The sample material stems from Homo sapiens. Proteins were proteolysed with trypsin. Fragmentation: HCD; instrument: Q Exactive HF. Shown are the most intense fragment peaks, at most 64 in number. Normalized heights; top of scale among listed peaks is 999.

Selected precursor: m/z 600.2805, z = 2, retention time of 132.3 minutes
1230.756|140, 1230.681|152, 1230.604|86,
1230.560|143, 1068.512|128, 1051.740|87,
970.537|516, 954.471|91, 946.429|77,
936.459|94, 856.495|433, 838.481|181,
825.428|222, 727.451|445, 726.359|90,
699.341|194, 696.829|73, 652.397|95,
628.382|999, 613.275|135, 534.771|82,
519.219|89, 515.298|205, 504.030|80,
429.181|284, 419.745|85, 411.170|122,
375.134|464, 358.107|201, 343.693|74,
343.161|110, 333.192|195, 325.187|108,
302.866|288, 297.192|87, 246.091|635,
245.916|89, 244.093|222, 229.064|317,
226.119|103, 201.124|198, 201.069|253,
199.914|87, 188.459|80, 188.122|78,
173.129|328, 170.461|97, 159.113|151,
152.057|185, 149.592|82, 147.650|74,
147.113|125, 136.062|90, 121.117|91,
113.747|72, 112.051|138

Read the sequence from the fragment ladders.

The 2+ precursor ion, m/z 600.2805, has neutral mass 1198.546 Da.

Here is the y series, read from the C-terminus and starting from water plus a proton (19.018):
y1 147.113: +128.095 = K
y2 333.192: +186.079 = W
y ion 613.275: +280.083 = residues left unassigned
y ion 726.359: +113.084 = L/I
y ion 825.428: +99.069 = V
y ion 954.471: +129.043 = E
y ion 1068.512: +114.041 = N
Beyond the last y ion, up to the whole peptide (MH+): 131.04 = M

b series from the N-terminal end, starting value H+ (1.007):
b2 246.091: +245.084 = perhaps M + N (order unknown)
b3 375.134: +129.043 = E

From these steps alone: MNEVL[280.083]WK. Leu and Ile weigh the same, so both are written L.

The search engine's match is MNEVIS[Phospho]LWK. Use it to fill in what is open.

280.083 Da is S[Phospho]L, whose residues add up to 280.082.
Whole peptide: calculated 1198.546 Da, measured 1198.546.

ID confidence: 99%
Matched peaks: y_1 147.113 | b_2-NH3 229.064 | int. NE 244.093 | b_2 246.091 | y_2 333.192 | int. NEV 343.161 | b_3-NH3 358.107 | b_3 375.134 | y_4-H3PO4 515.298 | y_4 613.275 | y_5-H3PO4 628.382 | y_5 726.359 | y_6-H3PO4 727.451 | y_6 825.428 | y_7-H3PO4 856.495 | y_7-H2O 936.459 | y_7 954.471 | y_8-H3PO4 970.537 | y_8 1068.512